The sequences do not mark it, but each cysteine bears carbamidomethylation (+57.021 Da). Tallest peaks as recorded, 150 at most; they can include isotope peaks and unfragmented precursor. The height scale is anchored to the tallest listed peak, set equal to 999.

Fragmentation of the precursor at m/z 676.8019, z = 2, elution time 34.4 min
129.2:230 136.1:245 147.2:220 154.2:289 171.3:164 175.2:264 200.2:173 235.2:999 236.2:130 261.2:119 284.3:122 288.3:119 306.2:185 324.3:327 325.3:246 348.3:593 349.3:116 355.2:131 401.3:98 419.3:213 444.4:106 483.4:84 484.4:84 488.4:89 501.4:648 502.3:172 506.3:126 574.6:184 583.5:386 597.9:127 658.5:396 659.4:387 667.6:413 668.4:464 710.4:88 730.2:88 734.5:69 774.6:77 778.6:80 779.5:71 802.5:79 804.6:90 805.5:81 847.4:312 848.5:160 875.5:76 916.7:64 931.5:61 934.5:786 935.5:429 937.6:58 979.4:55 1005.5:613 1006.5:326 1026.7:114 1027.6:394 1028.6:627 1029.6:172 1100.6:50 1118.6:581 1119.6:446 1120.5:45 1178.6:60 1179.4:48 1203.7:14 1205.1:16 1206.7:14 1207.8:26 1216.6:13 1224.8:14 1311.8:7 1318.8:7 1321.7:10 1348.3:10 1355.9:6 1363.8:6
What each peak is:
ion	m/z
y1-H2O	129.2
y1	147.2
b2	235.2
b3	348.3
b4-H2O	401.3
b4	419.3
y4-H2O	483.4
b5-H2O	488.4
y4	501.4
y4 M+1	502.3
b5	506.3
precursor-H2O++	667.6
y6	847.4
y6 M+1	848.5
b8-H2O	931.5
y7	934.5
y7 M+1	935.5
y8	1005.5
y8 M+1	1006.5
y9-H2O	1100.6
y9	1118.6
y9 M+1	1119.6
a10	1178.6
b10	1206.7
Likeliest peptide: SM[+15.9949]LASWCPQEK - high
Mods: oxidation on M2
Chemical formula: C57H89N15O19S2
Calculated monoisotopic mass: 1351.5901 Da
Share of listed intensity explained: 52%
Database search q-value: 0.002
Measured neutral mass: 1351.589 Da
Order taken from the database: S1-M2, W6-C7, P8-E10

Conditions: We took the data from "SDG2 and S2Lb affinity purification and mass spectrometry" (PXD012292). The sample is from Arabidopsis thaliana. Conditions of this sample: material: seedlings; time: 10 days old. enzyme=trypsin. The measurements were made on Orbitrap Fusion. Low-resolution MS/MS; allow 0.5 m/z on fragment masses.